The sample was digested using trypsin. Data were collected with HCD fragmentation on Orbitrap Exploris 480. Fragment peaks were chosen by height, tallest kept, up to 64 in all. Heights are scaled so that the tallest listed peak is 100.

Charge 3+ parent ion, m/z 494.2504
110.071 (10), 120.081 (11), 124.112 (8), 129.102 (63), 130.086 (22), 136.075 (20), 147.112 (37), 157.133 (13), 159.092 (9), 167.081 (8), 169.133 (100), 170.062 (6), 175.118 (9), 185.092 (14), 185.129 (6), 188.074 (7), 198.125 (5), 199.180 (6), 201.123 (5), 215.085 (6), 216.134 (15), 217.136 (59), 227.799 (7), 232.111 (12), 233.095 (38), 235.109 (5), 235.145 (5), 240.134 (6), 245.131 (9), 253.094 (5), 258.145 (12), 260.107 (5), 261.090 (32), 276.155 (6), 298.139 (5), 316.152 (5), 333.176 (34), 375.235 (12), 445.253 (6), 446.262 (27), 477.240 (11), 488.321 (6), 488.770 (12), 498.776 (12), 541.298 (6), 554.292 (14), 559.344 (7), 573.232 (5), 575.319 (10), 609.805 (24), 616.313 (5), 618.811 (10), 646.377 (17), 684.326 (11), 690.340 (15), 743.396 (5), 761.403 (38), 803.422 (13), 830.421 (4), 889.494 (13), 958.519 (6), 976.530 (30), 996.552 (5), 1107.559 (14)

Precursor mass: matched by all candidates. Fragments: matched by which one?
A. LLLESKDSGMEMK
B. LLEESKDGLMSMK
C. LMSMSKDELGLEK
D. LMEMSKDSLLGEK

(D)

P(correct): 99%
Fragment ions: {"y1-H2O": 129.102, "y1-NH3": 130.086, "y1": 147.112, "internal SK-H2O": 198.125, "internal SL": 201.123, "internal SK": 216.134, "a2": 217.136, "internal ME-CO": 233.095, "b2": 245.131, "y2-H2O": 258.145, "internal ME": 261.090, "y2": 276.155, "y3-NH3": 316.152, "y3": 333.176, "y8^2": 445.253, "y4": 446.262, "y9^2": 488.770, "y10^2": 554.292, "y5": 559.344, "y11-H2O^2": 609.805, "y11^2": 618.811, "y6": 646.377, "y12^2": 684.326, "y7-H2O": 743.396, "y7": 761.403, "y8": 889.494, "y9-H2O": 958.519, "y9": 976.530, "y10": 1107.559}